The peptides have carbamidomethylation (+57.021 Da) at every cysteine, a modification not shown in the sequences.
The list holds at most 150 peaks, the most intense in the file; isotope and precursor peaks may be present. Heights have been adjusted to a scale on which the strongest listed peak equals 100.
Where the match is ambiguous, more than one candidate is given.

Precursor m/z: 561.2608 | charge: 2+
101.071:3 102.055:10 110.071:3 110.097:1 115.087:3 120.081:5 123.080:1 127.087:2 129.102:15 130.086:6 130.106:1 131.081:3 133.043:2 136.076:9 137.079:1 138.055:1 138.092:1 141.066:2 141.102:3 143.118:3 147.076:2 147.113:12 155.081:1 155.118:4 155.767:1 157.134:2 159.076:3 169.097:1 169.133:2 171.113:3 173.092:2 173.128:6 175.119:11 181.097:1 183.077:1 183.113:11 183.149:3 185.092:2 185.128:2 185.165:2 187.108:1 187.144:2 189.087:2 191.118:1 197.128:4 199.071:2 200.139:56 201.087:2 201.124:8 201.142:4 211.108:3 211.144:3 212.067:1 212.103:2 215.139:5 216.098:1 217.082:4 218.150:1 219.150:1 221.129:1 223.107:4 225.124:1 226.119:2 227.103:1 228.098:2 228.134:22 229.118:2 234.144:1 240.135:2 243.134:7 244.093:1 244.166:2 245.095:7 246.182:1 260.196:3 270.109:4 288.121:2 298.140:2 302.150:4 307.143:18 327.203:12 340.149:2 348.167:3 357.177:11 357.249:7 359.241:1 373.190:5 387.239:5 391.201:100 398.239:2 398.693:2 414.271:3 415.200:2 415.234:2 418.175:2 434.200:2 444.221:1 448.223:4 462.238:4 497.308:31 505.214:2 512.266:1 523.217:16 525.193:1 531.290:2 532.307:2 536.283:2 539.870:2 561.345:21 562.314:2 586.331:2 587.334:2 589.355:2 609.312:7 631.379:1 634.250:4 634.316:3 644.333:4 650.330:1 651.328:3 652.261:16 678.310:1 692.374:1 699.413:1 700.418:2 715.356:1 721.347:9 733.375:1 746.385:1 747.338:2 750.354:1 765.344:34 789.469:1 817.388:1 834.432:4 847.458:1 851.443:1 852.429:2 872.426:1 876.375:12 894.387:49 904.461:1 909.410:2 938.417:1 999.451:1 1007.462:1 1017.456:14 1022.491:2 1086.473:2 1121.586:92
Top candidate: NLELESECK [99%]
Theoretical neutral mass: 1120.5070 Da; Explained intensity: 34%; Bond coverage: 7 of 8; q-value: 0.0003; Precursor neutral mass: 1120.507 Da; Order not shown by the fragments: S6-E7
Interpreted peaks:
102.055 → immonium E
129.102 → y1-H2O
130.086 → y1-NH3
130.106 → y1-H2O iso1
133.043 → immonium C(cam)
147.113 → y1
200.139 → a2
201.142 → a2 iso1
211.108 → b2-NH3
228.134 → b2
307.143 → y2
340.149 → b3-NH3
357.177 → b3
418.175 → y3-H2O
523.217 → y4
634.250 → y5-H2O
652.261 → y5
747.338 → y6-H2O
765.344 → y6
876.375 → y7-H2O
894.387 → y7
1007.462 → y8

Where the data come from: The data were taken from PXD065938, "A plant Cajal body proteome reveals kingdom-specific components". Taxon: Nicotiana benthamiana. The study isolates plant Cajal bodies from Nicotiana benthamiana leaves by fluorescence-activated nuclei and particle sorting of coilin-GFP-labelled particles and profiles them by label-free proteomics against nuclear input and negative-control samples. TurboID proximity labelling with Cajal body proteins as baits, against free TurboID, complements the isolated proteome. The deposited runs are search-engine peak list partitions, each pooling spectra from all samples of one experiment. Conditions of this sample: material: leaf nuclear fractions and isolated Cajal bodies; extract: fluorescence-activated sorted nuclei and particles, crosslink reversed; method: label-free, Orbitrap Exploris 480, top20 HCD; pooled peak list. Protease: trypsin. Charge deconvolution was applied to those fragments whose charge was readable.